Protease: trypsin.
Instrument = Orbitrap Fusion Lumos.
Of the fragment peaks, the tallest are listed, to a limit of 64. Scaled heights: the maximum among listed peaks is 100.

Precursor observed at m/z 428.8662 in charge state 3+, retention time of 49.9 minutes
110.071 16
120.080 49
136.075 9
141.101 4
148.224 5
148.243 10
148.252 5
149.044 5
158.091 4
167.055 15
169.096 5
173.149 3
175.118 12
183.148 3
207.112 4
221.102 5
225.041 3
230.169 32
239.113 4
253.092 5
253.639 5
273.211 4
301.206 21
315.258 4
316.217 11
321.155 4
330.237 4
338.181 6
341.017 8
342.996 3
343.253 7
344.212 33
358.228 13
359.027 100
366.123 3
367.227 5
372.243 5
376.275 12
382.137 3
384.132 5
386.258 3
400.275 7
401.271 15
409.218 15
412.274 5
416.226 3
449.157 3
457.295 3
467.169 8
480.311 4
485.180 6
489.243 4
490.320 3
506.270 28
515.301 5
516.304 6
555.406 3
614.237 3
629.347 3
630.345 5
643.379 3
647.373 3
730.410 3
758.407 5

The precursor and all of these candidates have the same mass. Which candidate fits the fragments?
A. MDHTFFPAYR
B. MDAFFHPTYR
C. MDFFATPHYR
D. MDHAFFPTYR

A - MDHTFFPAYR.

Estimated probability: 99%
Peak assignments: Imm-H at 110.07, Imm-F at 120.08, Imm-Y at 136.08, y_1-NH3 at 158.09, y_1 at 175.12, y_4^2 at 253.64, y_2-NH3 at 321.16, y_2 at 338.18, b_3-H2O at 366.12, b_3 at 384.13, y_3 at 409.22, b_4-H2O at 467.17, b_4 at 485.18, y_4-NH3 at 489.24, y_4 at 506.27, b_5-H2O at 614.24